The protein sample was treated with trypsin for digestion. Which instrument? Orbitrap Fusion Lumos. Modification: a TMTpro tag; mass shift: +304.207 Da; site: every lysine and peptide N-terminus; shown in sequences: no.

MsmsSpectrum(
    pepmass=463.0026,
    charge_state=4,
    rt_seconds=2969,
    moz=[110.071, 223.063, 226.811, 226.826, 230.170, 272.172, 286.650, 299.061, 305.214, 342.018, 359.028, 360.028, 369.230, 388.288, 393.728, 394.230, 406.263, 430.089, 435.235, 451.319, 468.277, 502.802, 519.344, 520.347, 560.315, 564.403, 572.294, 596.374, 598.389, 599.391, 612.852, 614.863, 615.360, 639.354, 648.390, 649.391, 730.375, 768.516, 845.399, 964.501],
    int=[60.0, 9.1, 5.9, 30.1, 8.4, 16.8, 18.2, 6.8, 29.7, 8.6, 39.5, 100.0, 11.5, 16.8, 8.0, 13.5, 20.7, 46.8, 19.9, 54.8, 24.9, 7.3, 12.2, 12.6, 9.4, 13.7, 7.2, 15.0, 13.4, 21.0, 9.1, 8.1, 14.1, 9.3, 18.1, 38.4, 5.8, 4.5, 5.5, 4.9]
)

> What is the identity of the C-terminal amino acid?
That is arginine (R).

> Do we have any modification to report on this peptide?
Yes, it is modified: deamidation on N4.

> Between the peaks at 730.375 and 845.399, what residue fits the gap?
The distance between the peaks is 115.024, which fits the residue mass of asparagine (N) with deamidation, 115.027.

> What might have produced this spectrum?
YFDN[Deamidated]KHYPR
Confidence: firm

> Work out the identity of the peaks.
110.071: Imm-H, 305.214: cleaved tag, 468.277: b1, 435.235: y3, 286.650: y4^2, 272.172: y2, 560.315: y6^2, 639.354: b5^2, 502.802: y5^2, 572.294: y4, 730.375: b3, 845.399: b4

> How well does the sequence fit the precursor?
Computed m/z 463.0027, giving -0.1 ppm error.

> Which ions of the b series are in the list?
b1, b3, b4 and b5.